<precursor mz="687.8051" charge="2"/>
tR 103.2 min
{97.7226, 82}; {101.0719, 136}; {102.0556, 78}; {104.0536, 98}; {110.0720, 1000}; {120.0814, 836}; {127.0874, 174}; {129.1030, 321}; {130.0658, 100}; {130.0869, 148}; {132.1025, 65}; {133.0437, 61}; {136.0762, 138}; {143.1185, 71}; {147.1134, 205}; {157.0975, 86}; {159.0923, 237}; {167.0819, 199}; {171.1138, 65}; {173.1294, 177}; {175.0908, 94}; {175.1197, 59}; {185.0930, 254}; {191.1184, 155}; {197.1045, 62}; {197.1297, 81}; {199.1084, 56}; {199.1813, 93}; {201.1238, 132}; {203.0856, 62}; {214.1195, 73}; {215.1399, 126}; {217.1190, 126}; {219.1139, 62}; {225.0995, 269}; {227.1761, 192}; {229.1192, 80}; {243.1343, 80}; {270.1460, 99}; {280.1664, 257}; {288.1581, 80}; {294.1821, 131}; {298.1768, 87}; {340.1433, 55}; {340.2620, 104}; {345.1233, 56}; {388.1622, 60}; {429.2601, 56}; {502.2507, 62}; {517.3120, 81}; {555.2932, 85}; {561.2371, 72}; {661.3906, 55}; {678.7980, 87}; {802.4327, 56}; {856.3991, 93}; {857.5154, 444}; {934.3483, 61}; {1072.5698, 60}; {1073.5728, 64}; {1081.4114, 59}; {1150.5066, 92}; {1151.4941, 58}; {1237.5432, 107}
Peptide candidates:
1) HSYMWDNFFK	confident, 99%
Mods: none | Theoretical neutral mass: 1373.5863 Da | Precursor mass error: +6.8 ppm | Intensity explained: 46% | Cleavages seen: 8 of 9 | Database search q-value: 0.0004 | Measured neutral mass: 1373.596 Da | Stretches of unproven order: W5-D6
Fragment annotation: immonium M (104.0536) | immonium H (110.0720) | immonium F (120.0814) | y1-H2O (129.1030) | y1-NH3 (130.0869) | immonium Y (136.0762) | y1 (147.1134) | immonium W (159.0923) | a2 (197.1045) | b2 (225.0995) | y2 (294.1821) | b3 (388.1622) | y4 (555.2932) | precursor-H2O++ (678.7980) | y6 (856.3991) | b7 (934.3483) | b8 (1081.4114) | y8 (1150.5066) | y9 (1237.5432)

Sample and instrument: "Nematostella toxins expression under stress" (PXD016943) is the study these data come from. The sample originates from Nematostella vectensis. Conditions of this sample: material: whole polyps (3 females pooled); strain: North Carolina population; treatment: control (20 °C, normal conditions). The sample was digested using trypsin. The spectra come from Q Exactive, and fragmentation was by HCD.